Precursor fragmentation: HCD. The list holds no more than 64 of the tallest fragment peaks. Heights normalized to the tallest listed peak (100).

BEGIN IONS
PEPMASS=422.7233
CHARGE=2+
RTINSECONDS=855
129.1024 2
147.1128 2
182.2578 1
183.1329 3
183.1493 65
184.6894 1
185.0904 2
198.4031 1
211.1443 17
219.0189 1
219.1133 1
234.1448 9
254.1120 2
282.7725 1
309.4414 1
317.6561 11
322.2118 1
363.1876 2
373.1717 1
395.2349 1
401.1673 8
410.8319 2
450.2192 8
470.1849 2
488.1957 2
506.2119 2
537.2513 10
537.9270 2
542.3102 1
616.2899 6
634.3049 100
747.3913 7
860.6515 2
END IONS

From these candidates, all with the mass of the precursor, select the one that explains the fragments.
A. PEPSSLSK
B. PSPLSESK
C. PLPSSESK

Candidate C. The b and y ion matches total 3 for A, 7 for B and 9 for C.

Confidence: 99%
Peak labels: 634.3049 y6; 183.1493 a2; 211.1443 b2; 317.6561 y6++; 537.2513 y5; 234.1448 y2; 450.2192 y4; 401.1673 internal-PSSE; 747.3913 y7; 616.2899 y6-H2O; 488.1957 internal-PSSES; 363.1876 y3; 129.1024 y1-H2O; 185.0904 internal-PS; 147.1128 y1